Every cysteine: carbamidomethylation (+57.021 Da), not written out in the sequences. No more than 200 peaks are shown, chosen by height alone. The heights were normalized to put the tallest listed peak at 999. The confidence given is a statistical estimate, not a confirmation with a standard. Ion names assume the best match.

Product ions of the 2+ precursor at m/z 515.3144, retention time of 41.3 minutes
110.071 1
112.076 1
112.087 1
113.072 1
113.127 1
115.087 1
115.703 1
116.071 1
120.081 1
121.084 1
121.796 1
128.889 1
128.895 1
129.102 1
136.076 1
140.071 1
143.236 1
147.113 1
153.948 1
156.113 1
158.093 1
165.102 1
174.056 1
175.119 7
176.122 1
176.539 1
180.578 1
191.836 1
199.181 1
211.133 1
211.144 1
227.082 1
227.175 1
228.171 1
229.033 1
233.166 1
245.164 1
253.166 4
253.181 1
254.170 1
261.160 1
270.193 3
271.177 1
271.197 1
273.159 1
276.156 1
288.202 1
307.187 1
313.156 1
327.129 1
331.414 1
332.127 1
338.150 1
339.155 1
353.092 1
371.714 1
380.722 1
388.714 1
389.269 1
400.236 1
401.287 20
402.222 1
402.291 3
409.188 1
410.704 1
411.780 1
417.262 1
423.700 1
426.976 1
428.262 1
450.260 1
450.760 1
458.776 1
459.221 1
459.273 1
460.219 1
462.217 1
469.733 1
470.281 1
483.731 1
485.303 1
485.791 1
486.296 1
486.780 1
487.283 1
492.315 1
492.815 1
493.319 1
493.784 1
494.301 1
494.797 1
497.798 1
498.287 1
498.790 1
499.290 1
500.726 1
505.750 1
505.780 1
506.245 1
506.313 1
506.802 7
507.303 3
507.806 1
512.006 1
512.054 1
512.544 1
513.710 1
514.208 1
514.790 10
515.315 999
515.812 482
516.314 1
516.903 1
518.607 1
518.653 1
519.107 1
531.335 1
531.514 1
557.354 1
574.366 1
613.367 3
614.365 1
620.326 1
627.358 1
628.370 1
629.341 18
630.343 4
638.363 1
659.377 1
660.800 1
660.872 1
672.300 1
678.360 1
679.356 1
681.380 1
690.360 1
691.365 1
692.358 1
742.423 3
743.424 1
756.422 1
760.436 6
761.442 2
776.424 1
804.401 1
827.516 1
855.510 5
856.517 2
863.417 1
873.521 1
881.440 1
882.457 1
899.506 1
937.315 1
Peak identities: 175.12 [y(1) +R]; 288.20 [y(2) +L]; 401.29 [y(3) +I]; 613.37 [y(5) +PD]; 307.19 [y(5)++]; 760.44 [y(6) +F]; 380.72 [y(6)++]; 458.78 [y(7)++ +R]; 270.19 [b(2) +IR]; 417.26 [b(3) +F]; 629.34 [b(5) +PD]; 742.42 [b(6) +I]; 371.71 [b(6)++]; 855.51 [b(7) +L]; 428.26 [b(7)++]; 158.09 [y(1)-NH3]; 271.18 [y(2)-NH3]; 899.51 [y(7)-NH3]; 450.26 [y(7)-NH3++]; 253.17 [b(2)-NH3]; 400.24 [b(3)-NH3]; 389.27 [a(3)]; 827.52 [a(7)]; 506.31 [precursor-H2O++]; 506.80 [precursor-NH3++]; 515.32 [precursor++]; 199.18 [int. IL-CO]; 227.18 [int. IL]; 112.09 [Imm-R-NH3]; 120.08 [Imm-F]; 121.08 [Imm-F 13C]; 176.12 [y(1) 13C]; 254.17 [b(2)-NH3 13C]; 271.20 [b(2) 13C]; 402.29 [y(3) 13C]; 450.76 [y(7)-NH3++ 13C]; 507.30 [precursor-NH3++ 13C]; 507.81 [precursor-NH3++ 13C2]; 515.81 [precursor++ 13C]; 516.31 [precursor++ 13C2]; 614.37 [y(5) 13C]; 630.34 [b(5) 13C]; 743.42 [b(6) 13C]; 761.44 [y(6) 13C]; 856.52 [b(7) 13C]
Putative IDs:
1. IRFPDILR	near certain
Modifications: none; Formula: C48H80N14O11; Theoretical neutral mass: 1028.6131 Da; Precursor mass error: +1.1 ppm; Bond coverage: 6 of 7; Observed mass: 1028.614 Da; Stretches of unproven order: P4-D5

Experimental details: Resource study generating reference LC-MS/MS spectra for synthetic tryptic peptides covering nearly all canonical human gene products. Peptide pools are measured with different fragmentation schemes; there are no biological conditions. Experimental condition: run type: standard. MS2 fragmentation method: HCD. These are synthetic peptides, not a digest.